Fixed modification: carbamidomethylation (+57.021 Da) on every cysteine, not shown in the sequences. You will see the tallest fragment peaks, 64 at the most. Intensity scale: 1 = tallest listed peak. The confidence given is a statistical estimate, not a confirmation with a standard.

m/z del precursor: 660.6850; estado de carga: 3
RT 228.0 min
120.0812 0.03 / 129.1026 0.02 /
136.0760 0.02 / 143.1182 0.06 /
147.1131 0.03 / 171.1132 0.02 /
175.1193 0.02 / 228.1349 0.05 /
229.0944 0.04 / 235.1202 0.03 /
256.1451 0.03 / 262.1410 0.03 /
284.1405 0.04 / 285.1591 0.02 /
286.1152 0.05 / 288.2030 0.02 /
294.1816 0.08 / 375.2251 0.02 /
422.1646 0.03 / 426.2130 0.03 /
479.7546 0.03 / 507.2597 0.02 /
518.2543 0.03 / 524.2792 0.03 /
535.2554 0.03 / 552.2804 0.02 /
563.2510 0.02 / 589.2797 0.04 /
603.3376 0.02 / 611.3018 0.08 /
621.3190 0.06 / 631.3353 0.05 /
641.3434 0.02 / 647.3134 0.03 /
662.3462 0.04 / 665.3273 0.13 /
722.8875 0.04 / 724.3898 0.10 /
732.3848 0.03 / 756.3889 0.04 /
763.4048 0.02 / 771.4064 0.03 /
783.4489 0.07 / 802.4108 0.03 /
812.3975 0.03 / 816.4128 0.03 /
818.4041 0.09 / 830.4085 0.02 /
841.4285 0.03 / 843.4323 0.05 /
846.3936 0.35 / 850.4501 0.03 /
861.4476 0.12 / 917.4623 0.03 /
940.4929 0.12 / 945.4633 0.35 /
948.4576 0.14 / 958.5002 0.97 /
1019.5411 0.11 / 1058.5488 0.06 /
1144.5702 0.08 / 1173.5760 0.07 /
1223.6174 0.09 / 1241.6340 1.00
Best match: GIGINNGLPWPHLTTDFK (0.99)
Mods: none; Elemental formula: C92H138N24O25; Intensity explained: 64%; Backbone bonds with an ion: 10 of 17; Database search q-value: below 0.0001
Peak assignments:
120.0812 0.03 <imm F> / 129.1026 0.02 <y1-H2O> /
136.0760 0.02 <unassigned> / 143.1182 0.06 <a2> /
147.1131 0.03 <y1> / 171.1132 0.02 <b2> /
175.1193 0.02 <unassigned> / 228.1349 0.05 <b3> /
229.0944 0.04 <int. NN> / 235.1202 0.03 <int. PH> /
256.1451 0.03 <int. PW-CO> / 262.1410 0.03 <unassigned> /
284.1405 0.04 <int. PW> / 285.1591 0.02 <unassigned> /
286.1152 0.05 <int. NNG> / 288.2030 0.02 <unassigned> /
294.1816 0.08 <y2> / 375.2251 0.02 <unassigned> /
422.1646 0.03 <unassigned> / 426.2130 0.03 <unassigned> /
479.7546 0.03 <y8^2> / 507.2597 0.02 <unassigned> /
518.2543 0.03 <int. PWPH> / 524.2792 0.03 <unassigned> /
535.2554 0.03 <unassigned> / 552.2804 0.02 <b6-NH3> /
563.2510 0.02 <unassigned> / 589.2797 0.04 <unassigned> /
603.3376 0.02 <unassigned> / 611.3018 0.08 <y5> /
621.3190 0.06 <y10^2> / 631.3353 0.05 <int. PWPHL> /
641.3434 0.02 <unassigned> / 647.3134 0.03 <unassigned> /
662.3462 0.04 <unassigned> / 665.3273 0.13 <int. PHLTTD> /
722.8875 0.04 <unassigned> / 724.3898 0.10 <y6> /
732.3848 0.03 <int. PWPHLT> / 756.3889 0.04 <unassigned> /
763.4048 0.02 <unassigned> / 771.4064 0.03 <unassigned> /
783.4489 0.07 <unassigned> / 802.4108 0.03 <unassigned> /
812.3975 0.03 <unassigned> / 816.4128 0.03 <unassigned> /
818.4041 0.09 <unassigned> / 830.4085 0.02 <unassigned> /
841.4285 0.03 <unassigned> / 843.4323 0.05 <y7-H2O> /
846.3936 0.35 <unassigned> / 850.4501 0.03 <unassigned> /
861.4476 0.12 <y7> / 917.4623 0.03 <b17^2> /
940.4929 0.12 <y8-H2O> / 945.4633 0.35 <unassigned> /
948.4576 0.14 <unassigned> / 958.5002 0.97 <y8> /
1019.5411 0.11 <unassigned> / 1058.5488 0.06 <unassigned> /
1144.5702 0.08 <y9> / 1173.5760 0.07 <unassigned> /
1223.6174 0.09 <y10-H2O> / 1241.6340 1.00 <y10>

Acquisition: Organisms in this study: Homo sapiens and Toxoplasma gondii RH. The study tests whether the transcription factors AP2XII-1 and AP2XI-2 repress merozoite genes in Toxoplasma tachyzoites. Human fibroblasts were infected with an RH strain in which both factors carry auxin-inducible degrons. The cells were treated with indole-3-acetic acid for 24, 32 or 48 h or mock-treated, and whole-proteome changes were measured in three biological replicates per condition. Sample details: strain: RH AP2XII-1 mAID / AP2XI-2 mAID; material: infected human foreskin fibroblast cells; genotype: AP2XII-1 and AP2XI-2 conditional double knockdown (auxin-inducible degron); treatment: indole-3-acetic acid (AP2 depletion); time: 48 h; medium: DMEM with 10% fetal bovine serum. Proteins were subjected to digestion with trypsin. Measured on Q Exactive HF.